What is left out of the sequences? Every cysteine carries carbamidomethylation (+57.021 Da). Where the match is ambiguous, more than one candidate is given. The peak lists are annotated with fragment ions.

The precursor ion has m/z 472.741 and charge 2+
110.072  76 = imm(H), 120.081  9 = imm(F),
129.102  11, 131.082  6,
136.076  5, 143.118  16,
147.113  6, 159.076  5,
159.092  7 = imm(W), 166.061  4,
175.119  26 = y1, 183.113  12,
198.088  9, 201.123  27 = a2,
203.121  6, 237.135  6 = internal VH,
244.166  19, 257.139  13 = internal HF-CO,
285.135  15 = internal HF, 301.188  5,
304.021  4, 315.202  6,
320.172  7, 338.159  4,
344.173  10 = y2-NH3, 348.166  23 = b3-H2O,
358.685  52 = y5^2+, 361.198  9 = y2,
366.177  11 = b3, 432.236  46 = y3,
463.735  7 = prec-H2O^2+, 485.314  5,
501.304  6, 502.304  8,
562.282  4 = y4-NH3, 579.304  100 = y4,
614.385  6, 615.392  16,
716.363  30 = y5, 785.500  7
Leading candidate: EVHFAWR (prob. 99%)
Elemental formula: C45H61N13O10; Calculated mass: 943.4664 Da; Intensity explained: 73%; Bond coverage: 5 of 6; Species: Helicobacter cinaedi; Precursor neutral mass: 943.467 Da; Stretches of unproven order: E1-V2

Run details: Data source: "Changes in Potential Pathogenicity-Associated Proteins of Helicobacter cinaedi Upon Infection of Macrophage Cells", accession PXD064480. In terms of species, the sample is from Helicobacter cinaedi CCUG 18818 = ATCC BAA-847. The digesting enzyme was trypsin. Spectra were acquired on Q Exactive HF.